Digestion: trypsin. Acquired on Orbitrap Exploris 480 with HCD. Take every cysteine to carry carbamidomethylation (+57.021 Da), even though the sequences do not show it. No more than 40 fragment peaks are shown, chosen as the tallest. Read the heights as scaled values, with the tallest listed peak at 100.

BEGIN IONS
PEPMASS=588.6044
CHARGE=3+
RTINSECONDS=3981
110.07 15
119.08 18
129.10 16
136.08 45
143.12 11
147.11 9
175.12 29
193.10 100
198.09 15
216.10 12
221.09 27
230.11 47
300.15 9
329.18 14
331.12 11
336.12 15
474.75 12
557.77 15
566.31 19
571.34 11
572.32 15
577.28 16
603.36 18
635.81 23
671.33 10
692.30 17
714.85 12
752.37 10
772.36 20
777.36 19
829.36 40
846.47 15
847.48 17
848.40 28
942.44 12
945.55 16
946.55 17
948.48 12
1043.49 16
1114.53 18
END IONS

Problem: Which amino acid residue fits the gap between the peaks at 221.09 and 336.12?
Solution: Spacing 115.03 -> aspartate (D), residue mass 115.03.

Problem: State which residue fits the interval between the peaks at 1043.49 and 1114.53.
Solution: That is a gap of 71.04, so it matches alanine (A) (residue mass 71.04).

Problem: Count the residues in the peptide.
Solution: Residue count: 17.

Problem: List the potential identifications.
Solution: GYDSAGVATIHDGVMDR, near certain

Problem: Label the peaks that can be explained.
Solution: 193.10 a(2), 136.08 Imm-Y, 829.36 y(7), 175.12 y(1), 221.09 b(2), 635.81 y(12)^2+, 772.36 y(15)^2+, 1114.53 y(10), 692.30 y(6), 577.28 y(5), 1043.49 y(9), 198.09 int(SAG-H2O), 557.77 y(10)^2+, 336.12 b(3), 110.07 Imm-H, 216.10 int(SAG), 942.44 y(8), 714.85 y(14)^2+, 331.12 int(DSAG), 671.33 y(13)^2+
Likely interfering peptide: TQVSGVPVM[+15.9949]IK (2+), giving 147.11 y(1), 230.11 b(2), 329.18 b(3), 603.36 y(5), 846.47 y(8), 945.55 y(9)